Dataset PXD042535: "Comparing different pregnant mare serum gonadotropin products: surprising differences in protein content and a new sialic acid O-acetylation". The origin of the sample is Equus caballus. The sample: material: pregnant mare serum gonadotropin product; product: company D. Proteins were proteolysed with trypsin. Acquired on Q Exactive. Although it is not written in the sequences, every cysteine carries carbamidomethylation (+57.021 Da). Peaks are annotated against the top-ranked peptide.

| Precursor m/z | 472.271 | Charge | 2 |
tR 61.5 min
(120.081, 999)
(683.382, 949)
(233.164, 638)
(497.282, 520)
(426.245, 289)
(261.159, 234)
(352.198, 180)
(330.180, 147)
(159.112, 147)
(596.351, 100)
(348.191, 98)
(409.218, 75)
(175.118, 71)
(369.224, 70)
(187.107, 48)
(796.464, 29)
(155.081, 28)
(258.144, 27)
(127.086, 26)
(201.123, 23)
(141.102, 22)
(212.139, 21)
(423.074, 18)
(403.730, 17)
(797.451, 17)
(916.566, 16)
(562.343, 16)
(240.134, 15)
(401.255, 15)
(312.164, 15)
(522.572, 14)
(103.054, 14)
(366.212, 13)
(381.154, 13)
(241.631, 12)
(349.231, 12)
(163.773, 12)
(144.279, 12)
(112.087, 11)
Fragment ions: 112.087 = immonium R-NH3, 120.081 = immonium F, 127.086 = int(GP-CO), 155.081 = int(GP), 159.112 = int(SV-CO), 175.118 = y1, 187.107 = int(SV), 201.123 = int(LS), 233.164 = a2, 240.134 = int(SVA-H2O), 258.144 = int(SVA), 261.159 = b2, 330.180 = b3-H2O, 348.191 = b3, 352.198 = y3-NH3, 369.224 = y3, 409.218 = y4-NH3, 426.245 = y4, 497.282 = y5, 596.351 = y6, 683.382 = y7, 796.464 = y8
Suggested sequence: FLSVAGPPR
Est. probability: 0.99
Other contenders: none
PTMs: none
Molecular formula: C44H70N12O11
Neutral mass: 942.527 Da
Order not shown by the fragments: none